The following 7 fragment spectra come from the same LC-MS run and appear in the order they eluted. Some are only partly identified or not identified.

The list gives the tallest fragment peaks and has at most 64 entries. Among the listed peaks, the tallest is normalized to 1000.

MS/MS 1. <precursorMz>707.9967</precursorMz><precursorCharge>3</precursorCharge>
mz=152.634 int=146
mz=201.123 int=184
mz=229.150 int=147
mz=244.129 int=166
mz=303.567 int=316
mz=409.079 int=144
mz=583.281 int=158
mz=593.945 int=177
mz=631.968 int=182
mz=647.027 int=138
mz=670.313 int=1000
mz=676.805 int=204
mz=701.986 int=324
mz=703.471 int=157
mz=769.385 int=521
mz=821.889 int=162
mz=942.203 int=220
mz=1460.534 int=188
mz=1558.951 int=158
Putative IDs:
- DLNHKEN[Deamidated]EEDKVSSSSFR [0.25]
- DLNHKENEEDKVSSSSFR with an M+1 precursor [0.25]
- DLN[Deamidated]HKENEEDKVSSSSFR [0.05]
The extra dalton could be deamidation or an isotope peak.
Labelled peaks (first sequence): 201.12 -> a2, 244.13 -> int. DK, 583.28 -> y5, 593.95 -> y15 3+, 670.31 -> y6, 701.99 -> p-H2O 3+, 769.39 -> y7, 821.89 -> y14 2+

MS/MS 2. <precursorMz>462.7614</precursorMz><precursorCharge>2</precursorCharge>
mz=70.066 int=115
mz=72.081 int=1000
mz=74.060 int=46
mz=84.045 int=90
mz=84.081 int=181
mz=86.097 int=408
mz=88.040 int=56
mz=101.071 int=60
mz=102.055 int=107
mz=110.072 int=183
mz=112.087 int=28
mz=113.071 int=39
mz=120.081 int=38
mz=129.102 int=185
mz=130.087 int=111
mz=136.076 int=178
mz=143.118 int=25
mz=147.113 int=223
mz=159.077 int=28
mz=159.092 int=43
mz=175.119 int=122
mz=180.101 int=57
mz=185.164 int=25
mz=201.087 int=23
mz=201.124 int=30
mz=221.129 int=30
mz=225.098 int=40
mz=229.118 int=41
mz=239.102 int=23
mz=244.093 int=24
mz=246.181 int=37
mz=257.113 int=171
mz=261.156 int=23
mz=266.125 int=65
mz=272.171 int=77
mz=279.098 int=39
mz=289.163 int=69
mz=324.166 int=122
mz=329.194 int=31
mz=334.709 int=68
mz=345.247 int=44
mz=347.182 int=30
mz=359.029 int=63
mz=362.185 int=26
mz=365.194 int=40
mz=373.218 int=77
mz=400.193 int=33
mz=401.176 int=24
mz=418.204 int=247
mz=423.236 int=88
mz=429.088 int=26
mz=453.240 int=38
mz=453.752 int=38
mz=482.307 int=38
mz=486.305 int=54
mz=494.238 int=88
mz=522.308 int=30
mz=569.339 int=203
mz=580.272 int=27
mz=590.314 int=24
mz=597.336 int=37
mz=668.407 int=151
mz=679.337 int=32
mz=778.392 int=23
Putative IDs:
- [Formyl]-EVVSHVVK [0.75]
Labelled peaks: 72.08 -> imm(V), 84.05 -> imm(E-H2O), 84.08 -> imm(K-NH3), 102.06 -> imm(E), 110.07 -> imm(H), 129.10 -> y1-H2O, 130.09 -> y1-NH3, 147.11 -> y1, 225.10 -> int. SH, 229.12 -> a2, 239.10 -> b2-H2O, 246.18 -> y2, 257.11 -> b2, 324.17 -> int. VSH, 334.71 -> y6 2+, 345.25 -> y3, 423.24 -> int. VVSH, 453.75 -> p-H2O 2+, 482.31 -> y4, 569.34 -> y5, 580.27 -> b5, 668.41 -> y6, 679.34 -> b6

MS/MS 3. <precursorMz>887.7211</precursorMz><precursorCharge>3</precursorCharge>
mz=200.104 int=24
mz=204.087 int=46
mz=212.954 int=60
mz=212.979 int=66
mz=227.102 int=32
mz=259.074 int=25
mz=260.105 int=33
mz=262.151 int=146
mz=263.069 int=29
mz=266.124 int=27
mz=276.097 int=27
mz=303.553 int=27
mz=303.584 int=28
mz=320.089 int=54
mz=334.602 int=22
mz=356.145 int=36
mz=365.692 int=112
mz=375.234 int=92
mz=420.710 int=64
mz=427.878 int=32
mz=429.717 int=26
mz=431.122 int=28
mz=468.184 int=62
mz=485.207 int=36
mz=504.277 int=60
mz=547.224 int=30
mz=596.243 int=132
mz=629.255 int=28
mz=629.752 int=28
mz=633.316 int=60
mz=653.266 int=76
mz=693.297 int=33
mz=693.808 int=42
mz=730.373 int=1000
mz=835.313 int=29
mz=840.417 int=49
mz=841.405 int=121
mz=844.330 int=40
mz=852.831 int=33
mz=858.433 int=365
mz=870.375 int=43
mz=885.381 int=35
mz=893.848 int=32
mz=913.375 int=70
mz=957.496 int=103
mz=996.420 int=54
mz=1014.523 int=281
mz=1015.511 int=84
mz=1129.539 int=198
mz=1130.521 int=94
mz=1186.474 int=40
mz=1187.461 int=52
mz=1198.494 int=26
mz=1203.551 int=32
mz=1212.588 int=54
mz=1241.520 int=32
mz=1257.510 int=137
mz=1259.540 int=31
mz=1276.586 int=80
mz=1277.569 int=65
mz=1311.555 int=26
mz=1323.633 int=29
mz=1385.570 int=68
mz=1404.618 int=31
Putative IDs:
- DSQHQGPYTDGAQM[Oxidation]N[Deamidated]GVQPEEISR [0.98]
PTMs: oxidation on M14 and deamidation on N15 | Calculated monoisotopic mass: 2660.1409 Da | Share of listed intensity explained: 80% | Bond coverage: 16 of 23 | Protein: General vesicular transport factor p115 (USO1, P41541) | Residues whose order the peaks leave open: D1-H4, P7-Y8, T9-G11, S23-R24
Labelled peaks: 200.10 -> int. AQ, 227.10 -> int. PE, 262.15 -> y2, 263.07 -> int. M[Oxidation]N[Deamidated], 266.12 -> int. QH, 320.09 -> int. M[Oxidation]N[Deamidated]G, 356.15 -> int. PEE, 365.69 -> y6 2+, 375.23 -> y3, 420.71 -> y7-H2O 2+, 429.72 -> y7 2+, 468.18 -> b4, 504.28 -> y4, 596.24 -> b5, 629.26 -> b12 2+, 629.75 -> b12 2+ isotope, 633.32 -> y5, 653.27 -> b6, 693.30 -> b13 2+, 693.81 -> y12-H2O 2+, 730.37 -> y6, 840.42 -> y7-H2O, 841.41 -> y7-NH3, 844.33 -> b16-NH3 2+, 852.83 -> b16 2+, 858.43 -> y7, 885.38 -> a8, 893.85 -> b17-NH3 2+, 913.38 -> b8, 957.50 -> y8, 996.42 -> b9-H2O, 1014.52 -> y9, 1129.54 -> y10, 1186.47 -> b11, 1212.59 -> y11-CH4SO, 1257.51 -> b12, 1259.54 -> y11-NH3, 1276.59 -> y11, 1385.57 -> b13, 1404.62 -> y12

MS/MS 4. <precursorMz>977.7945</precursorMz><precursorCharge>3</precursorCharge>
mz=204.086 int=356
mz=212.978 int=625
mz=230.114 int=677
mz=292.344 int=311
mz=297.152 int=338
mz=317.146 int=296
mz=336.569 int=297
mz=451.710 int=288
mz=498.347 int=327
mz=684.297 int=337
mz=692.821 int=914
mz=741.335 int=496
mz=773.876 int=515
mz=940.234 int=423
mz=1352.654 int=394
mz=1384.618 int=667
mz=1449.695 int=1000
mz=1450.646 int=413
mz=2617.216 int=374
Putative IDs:
- NTASHSAM[Oxidation]AARAQAPSTPDRVQMTWTK with an M+1 precursor [0.55]
Labelled peaks: 297.15 -> int. QAP, 684.30 -> b14-NH3 2+, 741.34 -> b15 2+, 773.88 -> y13 2+, 1384.62 -> b14, 1449.70 -> y12

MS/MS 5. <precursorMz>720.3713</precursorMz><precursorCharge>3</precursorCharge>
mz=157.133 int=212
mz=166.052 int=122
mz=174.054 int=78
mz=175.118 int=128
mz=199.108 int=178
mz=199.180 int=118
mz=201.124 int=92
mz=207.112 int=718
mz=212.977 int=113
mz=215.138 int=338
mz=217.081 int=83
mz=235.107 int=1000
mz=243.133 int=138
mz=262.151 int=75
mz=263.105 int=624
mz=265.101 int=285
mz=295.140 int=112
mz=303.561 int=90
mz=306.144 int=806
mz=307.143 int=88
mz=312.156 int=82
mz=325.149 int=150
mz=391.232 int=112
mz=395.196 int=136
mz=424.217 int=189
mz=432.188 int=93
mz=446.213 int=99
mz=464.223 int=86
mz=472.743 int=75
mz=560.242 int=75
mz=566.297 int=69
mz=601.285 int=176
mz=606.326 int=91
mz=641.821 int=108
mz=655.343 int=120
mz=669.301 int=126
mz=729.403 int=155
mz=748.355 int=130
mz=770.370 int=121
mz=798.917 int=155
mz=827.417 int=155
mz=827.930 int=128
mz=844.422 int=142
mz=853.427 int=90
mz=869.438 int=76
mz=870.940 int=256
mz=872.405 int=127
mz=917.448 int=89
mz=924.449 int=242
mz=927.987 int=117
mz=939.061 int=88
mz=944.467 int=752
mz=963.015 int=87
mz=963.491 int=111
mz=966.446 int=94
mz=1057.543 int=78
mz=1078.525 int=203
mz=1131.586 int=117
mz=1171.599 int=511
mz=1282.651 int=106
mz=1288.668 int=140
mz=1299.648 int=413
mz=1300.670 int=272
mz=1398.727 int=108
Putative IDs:
- AYAISGPTVQGGLPVFHW[Oxidation]SR [0.75]
Labelled peaks: 175.12 -> y1, 199.11 -> int. PT, 201.12 -> int. IS, 207.11 -> a2, 235.11 -> b2, 262.15 -> y2, 306.14 -> b3, 424.22 -> y6 2+, 446.21 -> y3-H2O, 464.22 -> y3, 472.74 -> y7 2+, 601.29 -> y4, 641.82 -> y11-NH3 2+, 748.36 -> y5, 798.92 -> y14 2+, 827.42 -> y15 2+, 870.94 -> y16 2+, 944.47 -> y7, 963.02 -> y18 2+, 1057.54 -> y8, 1171.60 -> y10, 1282.65 -> y11-NH3, 1299.65 -> y11, 1398.73 -> y12

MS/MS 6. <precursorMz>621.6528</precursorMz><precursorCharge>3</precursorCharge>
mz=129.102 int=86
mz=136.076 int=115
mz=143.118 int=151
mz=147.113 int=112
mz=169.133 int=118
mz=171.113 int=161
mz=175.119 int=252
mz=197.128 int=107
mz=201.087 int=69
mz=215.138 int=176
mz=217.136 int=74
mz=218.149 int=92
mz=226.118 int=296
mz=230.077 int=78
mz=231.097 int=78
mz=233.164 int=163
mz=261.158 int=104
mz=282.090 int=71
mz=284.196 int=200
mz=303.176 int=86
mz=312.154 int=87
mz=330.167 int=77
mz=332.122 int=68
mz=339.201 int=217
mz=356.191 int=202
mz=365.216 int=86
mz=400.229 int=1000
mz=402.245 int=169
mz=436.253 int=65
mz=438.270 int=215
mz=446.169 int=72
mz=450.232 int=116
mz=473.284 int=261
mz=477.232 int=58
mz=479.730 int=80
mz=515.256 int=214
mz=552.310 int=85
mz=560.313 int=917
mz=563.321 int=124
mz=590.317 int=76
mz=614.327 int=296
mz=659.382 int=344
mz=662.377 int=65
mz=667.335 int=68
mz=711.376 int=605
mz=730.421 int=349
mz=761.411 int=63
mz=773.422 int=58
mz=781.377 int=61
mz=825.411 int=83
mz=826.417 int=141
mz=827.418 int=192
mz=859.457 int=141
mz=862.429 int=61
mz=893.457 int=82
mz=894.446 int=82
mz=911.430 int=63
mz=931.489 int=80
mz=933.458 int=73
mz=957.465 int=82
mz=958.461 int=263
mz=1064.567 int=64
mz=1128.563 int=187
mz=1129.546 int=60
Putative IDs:
- IFSE[Methyl]VVEDAEAVSAVQR [0.45]
- IFSEVVE[Methyl]DAEAVSAVQR [0.30]
Positional isomers that this scan does not fully resolve.
Labelled peaks (first sequence): 175.12 -> y1, 233.16 -> a2, 261.16 -> b2, 303.18 -> y2, 312.15 -> int. SE[Methyl]V-H2O, 330.17 -> int. SE[Methyl]V, 402.25 -> y3, 473.28 -> y4, 477.23 -> int. FSE[Methyl]V, 560.31 -> y5, 590.32 -> b5, 659.38 -> y6, 730.42 -> y7, 859.46 -> y8, 933.46 -> b8

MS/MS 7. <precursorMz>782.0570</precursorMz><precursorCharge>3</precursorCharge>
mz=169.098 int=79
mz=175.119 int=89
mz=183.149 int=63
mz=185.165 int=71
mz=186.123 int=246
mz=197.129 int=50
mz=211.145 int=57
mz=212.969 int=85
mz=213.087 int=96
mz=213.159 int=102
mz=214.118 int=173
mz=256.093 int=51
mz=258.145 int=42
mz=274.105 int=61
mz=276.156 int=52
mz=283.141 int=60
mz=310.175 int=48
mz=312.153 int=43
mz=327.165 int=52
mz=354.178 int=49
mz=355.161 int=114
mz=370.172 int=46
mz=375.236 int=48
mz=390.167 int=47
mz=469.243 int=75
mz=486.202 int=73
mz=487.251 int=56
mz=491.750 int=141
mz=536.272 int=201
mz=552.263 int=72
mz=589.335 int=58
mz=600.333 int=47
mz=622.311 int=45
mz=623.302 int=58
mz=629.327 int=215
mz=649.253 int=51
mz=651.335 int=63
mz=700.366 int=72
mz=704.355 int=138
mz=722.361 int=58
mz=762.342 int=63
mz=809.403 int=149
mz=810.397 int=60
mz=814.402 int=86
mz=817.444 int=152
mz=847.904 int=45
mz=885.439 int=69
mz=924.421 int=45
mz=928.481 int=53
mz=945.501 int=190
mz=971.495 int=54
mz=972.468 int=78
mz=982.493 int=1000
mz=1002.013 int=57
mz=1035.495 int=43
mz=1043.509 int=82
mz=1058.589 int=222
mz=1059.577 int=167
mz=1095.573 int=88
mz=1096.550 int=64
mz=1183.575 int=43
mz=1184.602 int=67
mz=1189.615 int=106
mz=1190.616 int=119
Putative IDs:
- NVSSVLGFDSNQLPANAPIEDR with an M+1 precursor [0.85]
PTMs: none | Calculated monoisotopic mass: 2342.1503 Da | Share of listed intensity explained: 45% | Bond coverage: 10 of 21 | Protein: [Pyruvate dehydrogenase [acetyl-transferring]]-phosphatase 1, mitochondrial (PDP1, P35816) | Residues whose order the peaks leave open: N1-V2, S3-V5, G7-Q12, P18-D21
Labelled peaks: 169.10 -> int. PA, 175.12 -> y1, 183.15 -> int. LP-CO, 185.17 -> int. VL-CO, 186.12 -> a2, 211.15 -> int. LP, 213.16 -> int. VL, 214.12 -> b2, 283.14 -> b3-H2O, 354.18 -> int. PANA, 370.17 -> b4-H2O, 469.24 -> b5-H2O, 487.25 -> b5, 491.75 -> y9 2+, 600.33 -> b6, 629.33 -> y5, 700.37 -> y6, 814.40 -> y7, 885.44 -> y8, 982.49 -> y9, 1095.57 -> y10

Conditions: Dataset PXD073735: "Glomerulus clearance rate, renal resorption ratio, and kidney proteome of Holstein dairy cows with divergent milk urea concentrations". The sample is from Bos taurus. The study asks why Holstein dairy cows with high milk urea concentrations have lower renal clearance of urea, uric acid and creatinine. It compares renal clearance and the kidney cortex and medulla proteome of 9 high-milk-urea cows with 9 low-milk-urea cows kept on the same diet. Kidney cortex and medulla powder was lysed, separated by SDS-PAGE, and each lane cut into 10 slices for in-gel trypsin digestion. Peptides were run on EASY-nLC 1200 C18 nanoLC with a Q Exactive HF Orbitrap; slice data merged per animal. Sample details: strain: German Holstein; material: kidney cortex and medulla; medium: total mixed ration, 15% crude protein. Digestion of the proteins employed trypsin. Measurements were performed with Q Exactive HF as the instrument.